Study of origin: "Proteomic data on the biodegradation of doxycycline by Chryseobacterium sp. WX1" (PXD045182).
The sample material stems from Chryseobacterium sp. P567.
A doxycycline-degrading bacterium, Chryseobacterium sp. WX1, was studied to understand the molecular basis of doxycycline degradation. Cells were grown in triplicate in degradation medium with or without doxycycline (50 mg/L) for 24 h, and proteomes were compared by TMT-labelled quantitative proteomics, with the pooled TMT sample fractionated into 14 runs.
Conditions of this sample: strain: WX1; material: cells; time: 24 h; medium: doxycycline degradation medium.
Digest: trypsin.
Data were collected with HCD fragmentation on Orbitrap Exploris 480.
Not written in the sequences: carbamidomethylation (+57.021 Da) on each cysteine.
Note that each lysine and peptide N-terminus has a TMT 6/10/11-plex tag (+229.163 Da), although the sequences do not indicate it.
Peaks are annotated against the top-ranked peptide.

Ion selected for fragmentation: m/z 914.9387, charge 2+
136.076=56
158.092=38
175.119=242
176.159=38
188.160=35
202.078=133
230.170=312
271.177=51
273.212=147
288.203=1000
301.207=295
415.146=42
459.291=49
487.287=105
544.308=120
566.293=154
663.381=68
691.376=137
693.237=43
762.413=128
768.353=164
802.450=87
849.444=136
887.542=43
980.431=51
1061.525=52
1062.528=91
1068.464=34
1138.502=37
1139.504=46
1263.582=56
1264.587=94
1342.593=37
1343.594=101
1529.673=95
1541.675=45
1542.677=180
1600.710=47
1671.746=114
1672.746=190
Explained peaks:
- 136.076: imm Y
- 158.092: y1-NH3+
- 175.119: y1+
- 230.170: intact tag
- 271.177: y2-NH3+
- 273.212: a1+
- 288.203: y2+
- 301.207: b1+
- 415.146: int(PDSD)
- 459.291: a2+
- 487.287: b2+
- 544.308: b3+
- 566.293: y4+
- 663.381: a4+
- 691.376: b4+
- 693.237: int(PDSDYD)
- 762.413: b5+
- 768.353: y6+
- 849.444: b6+
- 980.431: y8+
- 1061.525: b8+
- 1138.502: y10+
- 1139.504: y10+ 13C
- 1263.582: b10+
- 1342.593: y12+
- 1541.675: b12+
Best candidate: AWGFASPDSDYDIR [confident, 99%]
Modified residues: only the fixed ones; Elemental formula: C80[13C]4H118N19[15N]O26; Intensity explained: 74%; Order taken from the database: P7-D8, S9-D10, Y11-D12